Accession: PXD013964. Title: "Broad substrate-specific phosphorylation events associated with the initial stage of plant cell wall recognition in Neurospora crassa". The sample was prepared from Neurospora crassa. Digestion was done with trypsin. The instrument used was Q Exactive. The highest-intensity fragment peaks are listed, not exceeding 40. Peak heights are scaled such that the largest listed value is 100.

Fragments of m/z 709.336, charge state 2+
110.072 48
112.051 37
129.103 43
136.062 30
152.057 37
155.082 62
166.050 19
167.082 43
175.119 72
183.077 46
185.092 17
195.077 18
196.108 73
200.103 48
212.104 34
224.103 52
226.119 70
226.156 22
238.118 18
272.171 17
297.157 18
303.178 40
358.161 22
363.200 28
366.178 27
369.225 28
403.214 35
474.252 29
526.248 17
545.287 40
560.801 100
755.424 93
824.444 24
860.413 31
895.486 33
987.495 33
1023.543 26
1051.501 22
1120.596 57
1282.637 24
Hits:
- AQPGAAS[+79.9663]PIAAPMR, firm
Molecular formula: C57H97N18O20PS
Monoisotopic mass: 1416.6585 Da
Bonds covered: 7 of 13
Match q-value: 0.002
Protein match: Ser/Thr protein phosphatase (NCU00665, Q7SHY7)
Position in protein: 20-33
Species: Neurospora crassa
Termini: one end was not made by the enzyme
Order taken from the database: A1-Q2, G4-S7, P8-I9, P12-M13
Labelled peaks:
- 155.082: internal-PG
- 175.119: y1
- 183.077: b2-NH3
- 200.103: b2
- 226.119: internal-QP
- 297.157: b3
- 403.214: y3
- 474.252: y4
- 545.287: y5
- 560.801: y12-H3PO4^2+
- 755.424: y7
- 824.444: y8-H3PO4
- 895.486: y9-H3PO4
- 1023.543: y11-H3PO4
- 1120.596: y12-H3PO4